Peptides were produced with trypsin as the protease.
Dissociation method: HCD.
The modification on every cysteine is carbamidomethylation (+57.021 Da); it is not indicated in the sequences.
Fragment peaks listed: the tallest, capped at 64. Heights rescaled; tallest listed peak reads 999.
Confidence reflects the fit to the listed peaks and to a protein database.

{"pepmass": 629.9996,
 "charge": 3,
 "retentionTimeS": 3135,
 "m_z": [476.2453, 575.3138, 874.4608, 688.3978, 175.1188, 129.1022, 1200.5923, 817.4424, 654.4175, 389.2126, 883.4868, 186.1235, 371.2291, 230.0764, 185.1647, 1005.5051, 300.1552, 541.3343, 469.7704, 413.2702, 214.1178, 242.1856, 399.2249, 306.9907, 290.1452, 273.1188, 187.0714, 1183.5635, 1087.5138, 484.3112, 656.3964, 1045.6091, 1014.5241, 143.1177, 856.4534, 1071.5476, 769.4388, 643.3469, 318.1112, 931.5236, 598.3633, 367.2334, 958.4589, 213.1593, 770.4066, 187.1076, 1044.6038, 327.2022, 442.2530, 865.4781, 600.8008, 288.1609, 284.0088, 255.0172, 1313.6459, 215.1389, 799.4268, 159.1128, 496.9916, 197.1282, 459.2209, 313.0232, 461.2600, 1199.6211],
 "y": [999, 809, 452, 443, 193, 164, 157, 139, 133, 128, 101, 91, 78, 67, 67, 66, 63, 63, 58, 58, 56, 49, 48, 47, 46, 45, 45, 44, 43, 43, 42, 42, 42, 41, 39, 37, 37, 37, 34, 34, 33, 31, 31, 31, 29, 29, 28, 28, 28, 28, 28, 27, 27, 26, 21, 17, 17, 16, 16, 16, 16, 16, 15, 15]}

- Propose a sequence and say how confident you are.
  * LKELGIN(+0.98)NMGELVSVDR (very likely, 85%)
* LKELGINN(+0.98)MGELVSVDR (long shot, 10%)
Positional isomers that this scan does not fully resolve.

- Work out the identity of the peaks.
  y4	476.25
y5	575.31
y8	874.46
y6	688.40
y1	175.12
b11	1200.59
y7	817.44
b6	654.42
y3	389.21
b8	883.49
b3	371.23
N(+0.98)N internal	230.08
LV-CO internal	185.16
y9	1005.51
ELG internal	300.16
b5	541.33
b2	242.19
LGIN(+0.98) internal	399.22
y2	290.15
y2-NH3	273.12
GE internal	187.07
b11-NH3	1183.56
b4	484.31
b9	1014.52
y8-H2O	856.45
b10	1071.55
b7	769.44
MGE internal	318.11
LV internal	213.16
VS internal	187.11
b8-H2O	865.48
b11++	600.80
y5++	288.16
y7-H2O	799.43
VS-CO internal	159.11
y4-NH3	459.22

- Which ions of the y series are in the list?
  y1, y2, y3, y4, y5, y6, y7, y8 and y9.

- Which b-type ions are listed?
  b2, b3, b4, b5, b6, b7, b8, b9, b10 and b11.

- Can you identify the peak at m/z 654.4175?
  The signal at m/z 654.4175 is annotated b6: the first 6 residues (LKELGI), charge 1+.